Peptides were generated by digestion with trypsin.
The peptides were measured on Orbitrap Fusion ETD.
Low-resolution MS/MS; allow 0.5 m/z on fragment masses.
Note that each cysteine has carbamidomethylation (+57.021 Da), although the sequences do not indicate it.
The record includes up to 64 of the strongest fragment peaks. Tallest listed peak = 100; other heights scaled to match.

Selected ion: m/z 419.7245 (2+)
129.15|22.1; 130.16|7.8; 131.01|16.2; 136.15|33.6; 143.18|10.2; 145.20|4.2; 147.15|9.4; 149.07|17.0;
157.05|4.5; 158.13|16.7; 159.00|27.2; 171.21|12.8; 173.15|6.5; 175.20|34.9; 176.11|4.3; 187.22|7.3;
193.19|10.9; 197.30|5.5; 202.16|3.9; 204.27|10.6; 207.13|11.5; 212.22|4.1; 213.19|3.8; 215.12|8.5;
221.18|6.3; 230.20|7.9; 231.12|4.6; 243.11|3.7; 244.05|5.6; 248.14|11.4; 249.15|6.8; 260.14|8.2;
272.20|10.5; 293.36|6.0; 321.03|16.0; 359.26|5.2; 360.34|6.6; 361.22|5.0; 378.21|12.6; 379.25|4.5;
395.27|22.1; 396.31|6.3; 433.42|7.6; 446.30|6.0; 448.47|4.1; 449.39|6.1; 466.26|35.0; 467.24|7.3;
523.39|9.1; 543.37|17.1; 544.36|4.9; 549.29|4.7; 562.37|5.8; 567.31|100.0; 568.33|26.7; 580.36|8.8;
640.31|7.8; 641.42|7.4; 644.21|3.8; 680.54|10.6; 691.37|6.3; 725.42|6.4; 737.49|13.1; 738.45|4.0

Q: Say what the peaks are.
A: [(136.15, "imm(Y)"), (158.13, "y1-NH3+"), (159.00, "b2+"), (175.20, "y1+"), (272.20, "b3+"), (378.21, "y3-NH3+"), (379.25, "y3-NH3+ M+1"), (395.27, "y3+"), (396.31, "y3+ M+1"), (466.26, "y4+"), (467.24, "y4+ M+1"), (549.29, "y5-H2O+"), (567.31, "y5+"), (568.33, "y5+ M+1"), (680.54, "y6+"), (737.49, "y7+"), (738.45, "y7+ M+1")]

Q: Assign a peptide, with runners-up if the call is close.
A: TGLTAGYR [secure]